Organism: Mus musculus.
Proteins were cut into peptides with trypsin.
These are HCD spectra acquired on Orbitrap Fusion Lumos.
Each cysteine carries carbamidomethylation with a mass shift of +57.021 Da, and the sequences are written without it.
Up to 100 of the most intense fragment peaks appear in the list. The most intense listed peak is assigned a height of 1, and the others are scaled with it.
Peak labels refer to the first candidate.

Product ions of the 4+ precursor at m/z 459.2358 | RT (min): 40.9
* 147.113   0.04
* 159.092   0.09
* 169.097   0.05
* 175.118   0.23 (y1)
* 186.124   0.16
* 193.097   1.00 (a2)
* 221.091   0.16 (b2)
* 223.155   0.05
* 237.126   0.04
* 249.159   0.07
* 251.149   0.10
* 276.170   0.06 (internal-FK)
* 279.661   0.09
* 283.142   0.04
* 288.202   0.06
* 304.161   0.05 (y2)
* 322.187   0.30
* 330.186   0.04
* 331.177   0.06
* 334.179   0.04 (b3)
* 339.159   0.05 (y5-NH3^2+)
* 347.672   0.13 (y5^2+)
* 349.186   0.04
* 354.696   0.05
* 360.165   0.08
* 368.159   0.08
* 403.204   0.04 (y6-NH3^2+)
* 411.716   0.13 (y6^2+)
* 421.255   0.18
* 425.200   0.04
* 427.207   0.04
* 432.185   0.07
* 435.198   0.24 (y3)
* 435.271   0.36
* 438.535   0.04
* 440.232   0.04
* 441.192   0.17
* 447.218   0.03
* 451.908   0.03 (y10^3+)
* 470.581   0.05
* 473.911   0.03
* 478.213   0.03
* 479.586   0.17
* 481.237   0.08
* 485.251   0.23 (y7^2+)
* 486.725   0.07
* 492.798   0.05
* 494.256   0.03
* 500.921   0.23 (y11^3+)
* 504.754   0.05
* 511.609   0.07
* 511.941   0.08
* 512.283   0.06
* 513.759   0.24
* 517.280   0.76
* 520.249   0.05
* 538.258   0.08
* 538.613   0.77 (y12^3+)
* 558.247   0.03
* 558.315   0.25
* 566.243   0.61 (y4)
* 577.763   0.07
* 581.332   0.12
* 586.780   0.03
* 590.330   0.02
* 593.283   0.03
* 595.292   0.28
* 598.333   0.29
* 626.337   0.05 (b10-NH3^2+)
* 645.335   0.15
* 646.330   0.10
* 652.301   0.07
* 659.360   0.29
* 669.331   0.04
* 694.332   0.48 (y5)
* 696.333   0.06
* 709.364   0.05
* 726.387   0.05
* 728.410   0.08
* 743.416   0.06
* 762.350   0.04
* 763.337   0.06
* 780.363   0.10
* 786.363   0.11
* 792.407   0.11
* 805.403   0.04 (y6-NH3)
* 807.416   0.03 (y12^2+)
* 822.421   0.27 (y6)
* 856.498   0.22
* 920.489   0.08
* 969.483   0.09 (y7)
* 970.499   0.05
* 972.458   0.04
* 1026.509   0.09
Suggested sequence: GYLM[Oxidation]RVEFKKMMER (prob. 99%)
Mods: oxidation on M4; Monoisotopic mass: 1832.9100 Da; Intensity explained: 41%; Bonds covered: 10 of 13; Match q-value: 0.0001; Observed mass: 1832.914 Da; Stretches of unproven order: G1-Y2, R5-E7
Likely co-fragmented peptide: HLTEGNQYLFR, charge 3, m/z 459.90; its peaks: b2 251.15, y2 322.19, y3 435.27, b4 481.24, b5 538.26, y4 598.33, b6 652.30, y5 726.39, b7 780.36